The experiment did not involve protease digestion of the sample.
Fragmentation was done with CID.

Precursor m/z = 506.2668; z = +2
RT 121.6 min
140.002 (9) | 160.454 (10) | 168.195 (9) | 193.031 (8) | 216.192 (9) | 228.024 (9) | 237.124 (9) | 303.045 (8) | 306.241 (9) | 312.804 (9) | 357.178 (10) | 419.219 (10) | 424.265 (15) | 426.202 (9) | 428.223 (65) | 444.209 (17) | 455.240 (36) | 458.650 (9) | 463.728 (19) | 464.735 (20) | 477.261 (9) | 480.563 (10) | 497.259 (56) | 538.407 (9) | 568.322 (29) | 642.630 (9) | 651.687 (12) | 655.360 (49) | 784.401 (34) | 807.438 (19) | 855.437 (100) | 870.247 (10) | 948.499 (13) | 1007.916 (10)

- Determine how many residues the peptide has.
  The peptide is 9 residues long.

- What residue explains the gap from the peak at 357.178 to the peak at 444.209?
  The separation is 87.031, consistent with serine (S) at residue mass 87.032.

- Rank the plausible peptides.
  1. GVAESIHLW, probability 99%

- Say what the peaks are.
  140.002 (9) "n/a" | 160.454 (10) "n/a" | 168.195 (9) "n/a" | 193.031 (8) "n/a" | 216.192 (9) "n/a" | 228.024 (9) "n/a" | 237.124 (9) "n/a" | 303.045 (8) "n/a" | 306.241 (9) "n/a" | 312.804 (9) "n/a" | 357.178 (10) "b4" | 419.219 (10) "y7-H2O 2+" | 424.265 (15) "n/a" | 426.202 (9) "b5-H2O" | 428.223 (65) "y7 2+" | 444.209 (17) "b5" | 455.240 (36) "y3" | 458.650 (9) "n/a" | 463.728 (19) "n/a" | 464.735 (20) "n/a" | 477.261 (9) "n/a" | 480.563 (10) "n/a" | 497.259 (56) "parent-H2O 2+" | 538.407 (9) "n/a" | 568.322 (29) "y4" | 642.630 (9) "n/a" | 651.687 (12) "n/a" | 655.360 (49) "y5" | 784.401 (34) "y6" | 807.438 (19) "b8" | 855.437 (100) "y7" | 870.247 (10) "n/a" | 948.499 (13) "n/a" | 1007.916 (10) "n/a"

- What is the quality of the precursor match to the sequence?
  Using the theoretical m/z of 506.2665, one obtains an error of +0.5 ppm.

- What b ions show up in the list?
  b4, b5 and b8.

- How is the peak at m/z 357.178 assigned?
  The ion at m/z 357.178 is b4, corresponding to the first 4 residues (GVAE), charge 1+.

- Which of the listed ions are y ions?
  y3, y4, y5, y6 and y7.